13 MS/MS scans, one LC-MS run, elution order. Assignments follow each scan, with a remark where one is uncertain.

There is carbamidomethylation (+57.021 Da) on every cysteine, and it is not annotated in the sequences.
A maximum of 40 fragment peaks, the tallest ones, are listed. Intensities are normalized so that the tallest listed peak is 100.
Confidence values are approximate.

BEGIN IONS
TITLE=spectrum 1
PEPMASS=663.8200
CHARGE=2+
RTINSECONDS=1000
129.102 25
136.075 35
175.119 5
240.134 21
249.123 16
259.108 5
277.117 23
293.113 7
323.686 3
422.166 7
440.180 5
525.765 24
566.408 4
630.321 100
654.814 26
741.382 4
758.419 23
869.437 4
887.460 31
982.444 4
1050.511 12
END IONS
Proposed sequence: EFYEKPTQER - 99%
Fragment matches: 136.075: immonium Y, 175.119: y1+, 249.123: a2+, 259.108: b2-H2O+, 277.117: b2+, 293.113: int. YE, 422.166: b3-H2O+, 440.180: b3+, 525.765: y8++, 630.321: y5+, 654.814: prec-H2O++, 741.382: y6-NH3+, 758.419: y6+, 869.437: y7-H2O+, 887.460: y7+, 1050.511: y8+

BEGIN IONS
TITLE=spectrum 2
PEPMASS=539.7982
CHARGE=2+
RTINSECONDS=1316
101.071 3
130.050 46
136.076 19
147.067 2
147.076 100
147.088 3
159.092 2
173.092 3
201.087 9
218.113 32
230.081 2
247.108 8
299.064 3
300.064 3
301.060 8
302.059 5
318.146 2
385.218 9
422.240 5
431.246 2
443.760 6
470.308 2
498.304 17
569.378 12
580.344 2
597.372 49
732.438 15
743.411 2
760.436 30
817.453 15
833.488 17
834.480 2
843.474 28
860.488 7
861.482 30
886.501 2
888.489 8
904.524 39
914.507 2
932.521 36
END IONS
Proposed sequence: RVEIVYTAQ - 99%
Fragment matches: 101.071: immonium Q, 130.050: y1-NH3+, 136.076: immonium Y, 147.076: y1+, 173.092: int. TA, 201.087: y2-NH3+, 218.113: y2+, 385.218: b3+, 422.240: b7-H2O++, 431.246: b7++, 470.308: a4+, 498.304: b4+, 569.378: a5+, 580.344: b5-NH3+, 597.372: b5+, 732.438: a6+, 743.411: b6-NH3+, 760.436: b6+, 833.488: a7+, 843.474: b7-H2O+, 861.482: b7+, 904.524: a8+, 914.507: b8-H2O+, 932.521: b8+

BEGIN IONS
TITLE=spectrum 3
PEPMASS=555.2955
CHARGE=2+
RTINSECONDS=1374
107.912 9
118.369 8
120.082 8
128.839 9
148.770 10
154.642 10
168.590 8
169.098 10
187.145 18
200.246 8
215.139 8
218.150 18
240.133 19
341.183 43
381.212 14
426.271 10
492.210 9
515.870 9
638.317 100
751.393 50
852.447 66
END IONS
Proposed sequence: GSLTIGAEYAK - 99%
Fragment matches: 187.145: int. LT-CO, 215.139: int. LT, 218.150: y2+, 240.133: b3-H2O+, 341.183: b4-H2O+, 381.212: y3+, 638.317: y6+, 751.393: y7+, 852.447: y8+

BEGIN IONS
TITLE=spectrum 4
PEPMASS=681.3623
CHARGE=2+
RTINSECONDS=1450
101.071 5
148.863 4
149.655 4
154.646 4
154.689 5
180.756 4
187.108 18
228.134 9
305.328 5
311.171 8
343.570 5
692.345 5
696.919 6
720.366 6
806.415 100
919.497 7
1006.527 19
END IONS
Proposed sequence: AGVQSLPSGVQYR - 90%
Fragment matches: 101.071: a2+, 228.134: b3+, 692.345: y6-NH3+, 806.415: y7+, 919.497: y8+, 1006.527: y9+

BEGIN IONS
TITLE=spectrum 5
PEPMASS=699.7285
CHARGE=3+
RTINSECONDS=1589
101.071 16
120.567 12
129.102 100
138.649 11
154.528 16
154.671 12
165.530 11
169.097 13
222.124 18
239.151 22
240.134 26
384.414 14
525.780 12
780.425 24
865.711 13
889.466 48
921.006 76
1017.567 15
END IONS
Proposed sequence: KQPAITAEQLKPAVEAFQK - 60%
Fragment matches: 101.071: immonium Q, 129.102: y1-H2O+, 169.097: b3-NH3++, 239.151: b2-H2O+, 240.134: b2-NH3+, 780.425: y14++, 889.466: y8+, 921.006: y17++, 1017.567: y9+

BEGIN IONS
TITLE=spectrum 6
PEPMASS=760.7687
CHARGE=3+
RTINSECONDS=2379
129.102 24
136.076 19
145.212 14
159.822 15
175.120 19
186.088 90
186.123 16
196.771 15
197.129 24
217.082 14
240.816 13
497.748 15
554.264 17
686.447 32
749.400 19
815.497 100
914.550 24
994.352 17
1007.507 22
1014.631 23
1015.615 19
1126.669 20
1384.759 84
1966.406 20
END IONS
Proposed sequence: ANVDAALKLPGTNTVETVLVVR - 90%
Fragment matches: 175.120: y1+, 186.088: b2+, 686.447: y6+, 815.497: y7+, 914.550: y8+, 1015.615: y9+, 1384.759: y13+

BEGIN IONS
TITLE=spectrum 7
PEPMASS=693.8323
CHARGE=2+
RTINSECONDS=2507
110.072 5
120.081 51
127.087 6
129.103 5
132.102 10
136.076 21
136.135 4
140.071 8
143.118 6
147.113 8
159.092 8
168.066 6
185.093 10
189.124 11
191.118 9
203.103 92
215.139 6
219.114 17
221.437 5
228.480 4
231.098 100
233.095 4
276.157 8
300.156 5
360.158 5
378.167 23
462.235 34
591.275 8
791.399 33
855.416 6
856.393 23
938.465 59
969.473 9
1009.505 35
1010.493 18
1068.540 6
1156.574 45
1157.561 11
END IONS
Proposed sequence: TEFAFSLEWEK - 99%
Fragment matches: 120.081: immonium F, 129.103: y1-H2O+, 147.113: y1+, 159.092: immonium W, 191.118: int. FA-CO, 203.103: a2+, 219.114: int. FA, 231.098: b2+, 276.157: y2+, 360.158: b3-H2O+, 378.167: b3+, 462.235: y3+, 591.275: y4+, 791.399: y6+, 938.465: y7+, 1009.505: y8+, 1156.574: y9+

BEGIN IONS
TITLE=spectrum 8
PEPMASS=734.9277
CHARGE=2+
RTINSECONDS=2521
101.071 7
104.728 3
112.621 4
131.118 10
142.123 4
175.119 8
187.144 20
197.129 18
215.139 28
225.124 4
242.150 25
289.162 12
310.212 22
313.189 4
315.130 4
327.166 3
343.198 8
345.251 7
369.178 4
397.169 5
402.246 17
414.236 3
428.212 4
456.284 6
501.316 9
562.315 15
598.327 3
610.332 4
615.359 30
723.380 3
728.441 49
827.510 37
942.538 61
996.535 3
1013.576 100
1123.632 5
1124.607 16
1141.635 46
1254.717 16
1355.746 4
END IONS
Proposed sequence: LTLQADVLNVLNR - 99%
Fragment matches: 101.071: immonium Q, 175.119: y1+, 187.144: a2+, 197.129: b2-H2O+, 215.139: b2+, 242.150: int. LQ, 289.162: y2+, 310.212: b3-H2O+, 313.189: int. LQA, 315.130: int. QAD, 343.198: int. TLQ, 402.246: y3+, 414.236: int. TLQA, 428.212: int. LQAD, 456.284: b4+, 501.316: y4+, 562.315: y10-H2O++, 598.327: y5-NH3+, 615.359: y5+, 728.441: y6+, 827.510: y7+, 942.538: y8+, 1013.576: y9+, 1123.632: y10-H2O+, 1124.607: y10-NH3+, 1141.635: y10+, 1254.717: y11+

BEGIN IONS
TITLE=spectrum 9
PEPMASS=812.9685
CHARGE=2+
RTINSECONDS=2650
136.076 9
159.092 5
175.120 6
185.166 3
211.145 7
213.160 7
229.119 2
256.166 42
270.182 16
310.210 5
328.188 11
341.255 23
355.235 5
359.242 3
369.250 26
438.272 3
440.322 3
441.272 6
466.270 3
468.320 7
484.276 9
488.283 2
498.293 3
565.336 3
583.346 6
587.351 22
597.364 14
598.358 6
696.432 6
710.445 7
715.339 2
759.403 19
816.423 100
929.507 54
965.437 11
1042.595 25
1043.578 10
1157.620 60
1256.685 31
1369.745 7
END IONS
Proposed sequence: VGVLVDLIGGDVELAR - 99%
Fragment matches: 175.120: y1+, 185.166: int. VL-CO, 213.160: int. VL, 229.119: int. DL, 256.166: b3+, 270.182: int. GVL, 328.188: int. LVD, 341.255: a4+, 359.242: y3+, 369.250: b4+, 440.322: a5+, 441.272: int. LVDL, 468.320: b5+, 488.283: y4+, 565.336: b6-H2O+, 583.346: b6+, 587.351: y5+, 696.432: b7+, 759.403: y7+, 816.423: y8+, 929.507: y9+, 1042.595: y10+, 1157.620: y11+, 1256.685: y12+

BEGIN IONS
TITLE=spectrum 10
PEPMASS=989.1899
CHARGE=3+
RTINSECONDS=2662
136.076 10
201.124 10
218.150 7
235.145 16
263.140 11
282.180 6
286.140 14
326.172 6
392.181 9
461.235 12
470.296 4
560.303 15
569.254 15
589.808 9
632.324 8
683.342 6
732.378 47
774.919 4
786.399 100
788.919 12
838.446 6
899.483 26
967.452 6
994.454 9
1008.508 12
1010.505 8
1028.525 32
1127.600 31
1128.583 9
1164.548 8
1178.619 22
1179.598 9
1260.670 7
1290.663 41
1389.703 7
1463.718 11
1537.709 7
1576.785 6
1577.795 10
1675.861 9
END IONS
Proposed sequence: VTVGISDHAQGLLGDLVYVELPEVGADAK - 99%
Fragment matches: 136.076: immonium Y, 201.124: b2+, 218.150: y2+, 235.145: int. VY-CO, 263.140: int. VY, 282.180: b3-H2O+, 286.140: int. LGD, 326.172: int. PEV, 392.181: int. YVE, 461.235: y5+, 470.296: b5+, 560.303: y6+, 569.254: int. PEVGAD, 589.808: b12++, 732.378: b15++, 786.399: y8+, 788.919: b16++, 838.446: b17++, 899.483: y9+, 1008.508: b10+, 1010.505: y10-H2O+, 1028.525: y10+, 1127.600: y11+, 1178.619: b12+, 1290.663: y12+

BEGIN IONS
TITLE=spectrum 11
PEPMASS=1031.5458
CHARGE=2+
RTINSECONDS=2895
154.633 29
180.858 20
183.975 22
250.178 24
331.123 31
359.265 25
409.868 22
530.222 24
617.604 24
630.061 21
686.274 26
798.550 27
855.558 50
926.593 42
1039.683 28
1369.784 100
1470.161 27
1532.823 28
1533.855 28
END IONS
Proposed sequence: DGASAQYGSDAIAGVINIVLK - 90%
Fragment matches: 331.123: b4+, 359.265: y3+, 530.222: b6+, 798.550: y7+, 855.558: y8+, 926.593: y9+, 1039.683: y10+, 1369.784: y14+

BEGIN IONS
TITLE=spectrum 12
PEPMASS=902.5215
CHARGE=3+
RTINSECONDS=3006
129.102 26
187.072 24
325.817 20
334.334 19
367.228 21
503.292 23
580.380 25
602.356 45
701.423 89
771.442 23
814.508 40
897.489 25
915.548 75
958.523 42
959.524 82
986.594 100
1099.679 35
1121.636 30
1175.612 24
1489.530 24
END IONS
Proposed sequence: AGKPLLIVAEEVEGEALATLVVNTIR - 90%
Fragment matches: 187.072: int. EG, 503.292: y4+, 580.380: b6+, 602.356: y5+, 701.423: y6+, 814.508: y7+, 915.548: y8+, 986.594: y9+, 1099.679: y10+, 1121.636: b11+

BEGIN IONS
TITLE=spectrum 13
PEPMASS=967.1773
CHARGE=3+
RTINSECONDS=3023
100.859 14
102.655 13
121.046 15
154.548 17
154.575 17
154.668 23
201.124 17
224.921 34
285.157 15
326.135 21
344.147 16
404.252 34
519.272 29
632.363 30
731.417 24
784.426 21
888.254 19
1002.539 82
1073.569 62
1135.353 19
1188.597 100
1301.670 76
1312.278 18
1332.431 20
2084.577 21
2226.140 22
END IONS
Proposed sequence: EVDVTTAVDASLIGGAVIDAGDVVIDGSLK - 90%
Fragment matches: 201.124: a2+, 326.135: b3-H2O+, 344.147: b3+, 404.252: y4+, 519.272: y5+, 632.363: y6+, 731.417: y7+, 784.426: y17-H2O++, 1002.539: y10+, 1073.569: y11+, 1188.597: y12+, 1301.670: y13+

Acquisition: The proteins underwent trypsin digestion. Spectra were acquired by HCD fragmentation; the instrument was Q Exactive.